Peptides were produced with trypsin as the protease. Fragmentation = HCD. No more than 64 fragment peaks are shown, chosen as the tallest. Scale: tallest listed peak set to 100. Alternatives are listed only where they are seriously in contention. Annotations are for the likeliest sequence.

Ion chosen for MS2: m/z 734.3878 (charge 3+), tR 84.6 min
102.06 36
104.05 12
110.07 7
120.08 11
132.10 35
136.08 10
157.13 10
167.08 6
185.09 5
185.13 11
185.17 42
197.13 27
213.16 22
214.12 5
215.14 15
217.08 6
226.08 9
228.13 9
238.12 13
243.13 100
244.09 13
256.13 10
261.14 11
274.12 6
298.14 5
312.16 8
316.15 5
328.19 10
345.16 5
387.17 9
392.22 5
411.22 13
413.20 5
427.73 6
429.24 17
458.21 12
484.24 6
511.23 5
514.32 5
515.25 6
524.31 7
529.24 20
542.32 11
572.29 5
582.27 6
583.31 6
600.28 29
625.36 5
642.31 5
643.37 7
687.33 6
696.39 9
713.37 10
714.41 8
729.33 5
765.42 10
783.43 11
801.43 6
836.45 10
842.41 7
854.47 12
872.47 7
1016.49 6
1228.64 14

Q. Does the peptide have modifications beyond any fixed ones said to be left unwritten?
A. Negative.

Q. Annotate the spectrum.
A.
243.13  y2-H2O
185.17  a2
102.06  immonium E
132.10  y1
197.13  internal-TL-H2O
213.16  b2
529.24  internal-PSAMAA
429.24  b4
215.14  internal-TL
1228.64  b12
411.22  b4-H2O
244.09  internal-NE
238.12  internal-PSA-H2O
104.05  immonium M
458.21  internal-PSAMA
854.47  b9-H2O
261.14  y2
783.43  b8-H2O
542.32  b5
185.13  internal-AL
256.13  internal-PSA
157.13  internal-AL-CO
328.19  b3
387.17  internal-PSAM
228.13  internal-LN
696.39  b7-H2O
226.08  internal-NE-H2O
714.41  b7
872.47  b9
524.31  b5-H2O
643.37  b6
167.08  internal-PS-H2O
274.12  internal-AMA
801.43  b8
217.08  internal-DT
298.14  internal-VDT-H2O
625.36  b6-H2O
316.15  internal-VDT
514.32  a5
185.09  internal-PS
345.16  internal-AMAA
214.12  internal-AAA

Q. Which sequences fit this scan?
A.
* IVDTLTASALNEPSAMAAALEL (confident)